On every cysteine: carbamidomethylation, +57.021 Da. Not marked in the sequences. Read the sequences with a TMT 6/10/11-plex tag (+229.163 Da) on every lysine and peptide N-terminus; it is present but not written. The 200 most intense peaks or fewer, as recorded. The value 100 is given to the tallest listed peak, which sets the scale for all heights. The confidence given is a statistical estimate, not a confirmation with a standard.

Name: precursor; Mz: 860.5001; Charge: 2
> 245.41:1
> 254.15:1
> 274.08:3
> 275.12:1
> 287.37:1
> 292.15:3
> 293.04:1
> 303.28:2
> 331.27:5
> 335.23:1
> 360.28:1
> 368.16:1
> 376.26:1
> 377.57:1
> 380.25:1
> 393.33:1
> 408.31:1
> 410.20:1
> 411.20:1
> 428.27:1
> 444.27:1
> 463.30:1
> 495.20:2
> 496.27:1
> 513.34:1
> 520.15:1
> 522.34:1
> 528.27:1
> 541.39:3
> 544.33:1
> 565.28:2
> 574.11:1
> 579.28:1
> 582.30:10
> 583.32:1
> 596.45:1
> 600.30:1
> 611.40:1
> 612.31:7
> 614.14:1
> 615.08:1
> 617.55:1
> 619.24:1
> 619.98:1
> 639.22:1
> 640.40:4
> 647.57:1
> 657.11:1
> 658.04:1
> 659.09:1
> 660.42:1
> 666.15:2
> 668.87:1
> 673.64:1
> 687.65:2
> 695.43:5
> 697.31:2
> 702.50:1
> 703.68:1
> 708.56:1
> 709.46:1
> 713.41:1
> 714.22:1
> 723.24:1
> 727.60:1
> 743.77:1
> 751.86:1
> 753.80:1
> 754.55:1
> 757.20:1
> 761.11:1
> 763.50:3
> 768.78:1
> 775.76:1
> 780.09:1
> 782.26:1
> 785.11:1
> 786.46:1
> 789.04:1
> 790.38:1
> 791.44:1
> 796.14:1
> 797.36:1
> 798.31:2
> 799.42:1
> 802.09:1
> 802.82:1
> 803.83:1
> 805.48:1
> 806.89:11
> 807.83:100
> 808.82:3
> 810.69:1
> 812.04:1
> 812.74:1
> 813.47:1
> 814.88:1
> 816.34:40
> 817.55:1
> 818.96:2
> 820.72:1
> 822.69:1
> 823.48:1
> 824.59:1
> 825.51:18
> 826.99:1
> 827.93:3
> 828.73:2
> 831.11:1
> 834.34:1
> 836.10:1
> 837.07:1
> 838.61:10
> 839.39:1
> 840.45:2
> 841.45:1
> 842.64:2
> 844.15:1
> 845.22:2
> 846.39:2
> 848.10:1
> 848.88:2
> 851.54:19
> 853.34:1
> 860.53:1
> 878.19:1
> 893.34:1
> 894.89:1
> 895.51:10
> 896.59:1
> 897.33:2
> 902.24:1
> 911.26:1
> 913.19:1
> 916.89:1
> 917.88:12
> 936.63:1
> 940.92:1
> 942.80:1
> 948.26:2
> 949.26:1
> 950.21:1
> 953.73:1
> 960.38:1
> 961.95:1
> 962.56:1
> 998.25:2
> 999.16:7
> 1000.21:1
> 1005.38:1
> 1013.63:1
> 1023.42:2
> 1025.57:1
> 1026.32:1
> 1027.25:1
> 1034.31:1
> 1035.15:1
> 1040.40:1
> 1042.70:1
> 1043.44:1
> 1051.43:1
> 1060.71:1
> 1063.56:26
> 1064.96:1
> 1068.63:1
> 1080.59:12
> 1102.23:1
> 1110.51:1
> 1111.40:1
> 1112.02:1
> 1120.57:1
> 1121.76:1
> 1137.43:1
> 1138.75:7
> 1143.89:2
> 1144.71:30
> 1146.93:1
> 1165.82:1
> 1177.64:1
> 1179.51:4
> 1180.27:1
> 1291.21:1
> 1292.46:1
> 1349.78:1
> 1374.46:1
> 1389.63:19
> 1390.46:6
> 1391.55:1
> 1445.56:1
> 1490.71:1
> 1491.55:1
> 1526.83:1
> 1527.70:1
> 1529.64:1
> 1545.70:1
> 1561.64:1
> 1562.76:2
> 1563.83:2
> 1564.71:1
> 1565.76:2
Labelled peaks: 274.08 (y2+) | 582.30 (y6+) | 895.51 (y9+) | 1023.42 (y10+) | 1080.59 (y11+) | 1179.51 (y12+) | 1389.63 (y14+) | 331.27 (b1+) | 541.39 (b3+) | 640.40 (b4+) | 825.51 (b6+) | 1138.75 (b9+) | 1063.56 (y11-NH3+) | 612.31 (a4+) | 851.54 (p-H2O++) | 583.32 (y6+ M+1) | 896.59 (y9+ M+1) | 1390.46 (y14+ M+1)
Leading candidate: TPIVGQP[+15.9949]SIPGGPVR
Match probability: 0.70
Observed mass: 1718.986 Da

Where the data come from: Species sampled: Mus musculus. Cleavage enzyme: trypsin. Fragmentation technique: CID. Fragment masses are of low resolution, good to about 0.5 m/z.